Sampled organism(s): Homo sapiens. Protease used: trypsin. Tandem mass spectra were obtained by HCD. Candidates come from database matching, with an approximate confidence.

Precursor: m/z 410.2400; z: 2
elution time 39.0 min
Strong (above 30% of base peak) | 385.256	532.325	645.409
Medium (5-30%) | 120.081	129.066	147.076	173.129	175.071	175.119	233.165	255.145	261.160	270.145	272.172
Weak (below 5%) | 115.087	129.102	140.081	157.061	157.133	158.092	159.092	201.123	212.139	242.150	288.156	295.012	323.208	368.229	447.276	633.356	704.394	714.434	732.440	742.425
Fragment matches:
- 532.325: y4
- 645.409: y5
- 385.256: y3
- 272.172: y2
- 255.145: y2-NH3
- 147.076: a2
- 175.119: y1
- 233.165: internal LF-CO
- 270.145: b3-H2O
- 120.081: imm(F)
- 175.071: b2
- 173.129: internal SL-CO
- 261.160: internal LF
- 732.440: y6
- 157.061: b2-H2O
- 288.156: b3
- 201.123: internal SL
- 158.092: y1-NH3
- 368.229: y3-NH3
- 714.434: y6-H2O
- 323.208: y5++
Matches:
- SSLFLPR, 0.90
- SSIFLPR, 0.05
Mods: none | Mass error: +0.5 ppm | Measured neutral mass: 818.465 Da